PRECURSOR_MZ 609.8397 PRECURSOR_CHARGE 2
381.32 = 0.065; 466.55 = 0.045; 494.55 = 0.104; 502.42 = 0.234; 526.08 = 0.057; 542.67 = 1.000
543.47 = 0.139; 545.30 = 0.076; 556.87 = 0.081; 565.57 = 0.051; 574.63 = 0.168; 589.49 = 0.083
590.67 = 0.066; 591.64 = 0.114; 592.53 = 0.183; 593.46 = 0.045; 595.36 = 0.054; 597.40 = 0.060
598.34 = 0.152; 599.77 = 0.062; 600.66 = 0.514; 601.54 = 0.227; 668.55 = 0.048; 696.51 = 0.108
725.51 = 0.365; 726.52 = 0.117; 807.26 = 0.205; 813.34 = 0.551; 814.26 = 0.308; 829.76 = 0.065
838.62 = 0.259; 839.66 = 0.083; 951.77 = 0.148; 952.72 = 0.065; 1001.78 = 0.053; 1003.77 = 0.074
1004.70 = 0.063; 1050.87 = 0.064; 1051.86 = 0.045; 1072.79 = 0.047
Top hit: APVILGYDKDK
Confidence: 0.99
Modifications: none
Precursor mass error: -0.6 ppm
Share of listed intensity explained: 39%
Organism: Selaginella moellendorffii
Measured neutral mass: 1217.665 Da
Order taken from the database: Y7-D8, K9-D10
Interpreted peaks: 381.32 [b(4)] | 466.55 [a(5)] | 494.55 [b(5)] | 526.08 [y(9)^2+] | 565.57 [y(10)-H2O^2+] | 574.63 [y(10)^2+] | 600.66 [precursor-H2O^2+] | 668.55 [y(5)] | 696.51 [b(7)-H2O] | 725.51 [y(6)] | 726.52 [y(6) isotope] | 829.76 [b(8)] | 838.62 [y(7)] | 839.66 [y(7) isotope] | 951.77 [y(8)] | 952.72 [y(8) isotope] | 1050.87 [y(9)] | 1051.86 [y(9) isotope] | 1072.79 [b(10)]

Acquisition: The analysed material came from Selaginella moellendorffii. Sample conditions: run type: fraction series; material: green tissue; extract: native protein extract, size exclusion chromatography; fraction: SEC fraction 20. The proteins underwent trypsin digestion. Measured on Orbitrap Fusion Lumos. Fragments were measured at unit resolution, so match them within 0.5 m/z.